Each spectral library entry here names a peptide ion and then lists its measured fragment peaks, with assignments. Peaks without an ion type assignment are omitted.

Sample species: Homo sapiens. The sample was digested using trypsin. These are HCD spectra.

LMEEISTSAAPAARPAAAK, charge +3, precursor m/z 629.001
130.087 4 y1-NH3
147.113 6 y1
217.137 38 a2
241.082 4 internal EE-H2O
245.132 17 b2
259.092 13 internal EE
261.091 7 internal ME
354.166 4 internal EEI-H2O
372.179 5 internal EEI
374.172 8 b3
390.133 9 internal MEE
426.756 18 y9(2+)
457.276 5 y5
462.275 6 y10(2+)
475.223 4 a4
497.794 5 y11(2+)
503.219 12 b4
541.312 10 y12(2+)
591.834 14 y13(2+)
626.344 5 y14-H2O(2+)
635.350 36 y14(2+)
691.892 14 y15(2+)
756.411 10 y16(2+)
811.930 4 y17-H2O(2+)
820.932 17 y17(2+)
852.506 100 y9
923.543 30 y10
994.576 12 y11
1081.609 16 y12
1182.656 6 y13
1269.679 11 y14
Probability: 99%

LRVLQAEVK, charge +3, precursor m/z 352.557
101.071 36 imm. Q
102.055 14 imm. E
129.102 56 y1-H2O
130.086 47 y1-NH3
147.113 82 y1
173.092 10 internal AE-CO
183.077 8 internal AE-H2O
185.134 4 b3(2+)
200.103 4 internal QA
201.087 32 internal AE
246.181 81 y2
253.166 77 b2-NH3
270.192 100 b2
278.658 5 y5-H2O(2+)
300.156 4 internal AEV
311.135 5 internal QAE-H2O
329.146 8 internal QAE
341.266 54 a3
357.213 29 y3-H2O
369.261 89 b3
375.224 11 y3
446.261 61 y4
454.350 27 a4
463.277 20 y8-NH3(2+)
471.791 6 y8(2+)
482.345 70 b4
497.319 6 internal RVLQ
556.309 7 y5-H2O
557.293 55 y5-NH3
574.319 12 y5
582.408 4 a5
610.403 14 b5
Probability: 99%

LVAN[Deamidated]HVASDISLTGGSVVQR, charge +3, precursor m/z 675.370
159.078 2 internal AS
173.130 7 internal IS-CO
175.120 10 y1
185.166 14 a2
201.125 5 internal IS
213.161 9 b2
215.141 4 internal LT
303.179 9 y2
402.250 20 y3
450.252 6 y9-NH3(2+)
501.317 12 y4
536.289 2 b5
545.788 3 b11-H2O(2+)
554.792 2 b11(2+)
588.351 13 y5
645.373 40 y6
661.863 4 b13(2+)
669.363 2 prec-H2O(3+)
684.382 4 y7-H2O
702.394 100 y7
785.428 4 y8-H2O
803.443 62 y8
898.509 2 y9-H2O
908.452 7 b9
916.532 4 y9
1003.554 7 y10
1021.537 9 b10
1090.562 22 b11-H2O
1108.575 11 b11
1203.664 2 b12-H2O
1221.669 2 b12
Probability: 99%

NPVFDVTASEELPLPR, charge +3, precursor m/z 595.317
102.056 19 imm. E
112.088 3 imm. R-NH3
120.082 15 imm. F
169.135 2 internal PV-CO
175.120 9 y1
183.150 8 internal LP-CO
189.089 2 internal SE-CO
197.129 2 internal PV
199.073 7 internal SE-H2O
211.145 2 internal LP
212.105 3 b2
217.083 8 internal SE
241.659 15 y4(2+)
255.147 12 y2-NH3
259.094 3 internal EE
263.105 2 internal FD
272.174 18 y2
294.146 6 b3-NH3
298.202 2 y5(2+)
311.173 8 b3
346.124 2 internal SEE
385.256 3 y3
441.215 2 b4-NH3
458.242 2 b4
459.229 7 internal PVFD
482.311 100 y4
573.269 8 b5
655.315 3 b6-NH3
672.338 12 b6
706.429 2 y6-H2O
724.438 16 y6
755.379 9 b7-H2O
756.369 2 b7-NH3
773.384 7 b7
826.404 6 b8-H2O
844.427 2 b8
853.480 7 y7
913.440 6 b9-H2O
940.507 8 y8
1189.531 2 b11
Probability: 99%

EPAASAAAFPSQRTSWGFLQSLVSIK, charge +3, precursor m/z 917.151
199.108 7 a2
209.092 4 b2-H2O
212.103 15 internal AAS-H2O
227.102 4 b2
230.114 12 internal AAS
240.134 4 internal PAA
260.198 9 y2
280.129 21 b3-H2O
301.150 11 internal AASA
347.228 24 y3
351.166 58 b4-H2O
369.175 7 b4
438.198 23 b5-H2O
446.297 11 y4
509.234 24 b6-H2O
580.272 40 b7-H2O
598.288 7 b7
646.416 12 y6
651.306 20 b8-H2O
669.321 4 b8
774.474 7 y7
918.995 7 y16(2+)
967.530 60 y17(2+)
968.031 100 y17(2+)+i
1041.066 37 y18(2+)
1041.568 58 y18(2+)+i
1068.082 7 y19-NH3(2+)
1076.581 44 y19(2+)
1077.083 77 y19(2+)+i
1091.648 14 y10
1112.098 47 y20(2+)
1112.602 91 y20(2+)+i
1147.617 26 y21(2+)
1148.122 53 y21(2+)+i
1182.630 3 y22-NH3(2+)
1191.136 27 y22(2+)
1226.661 9 y23(2+)
Probability: 99%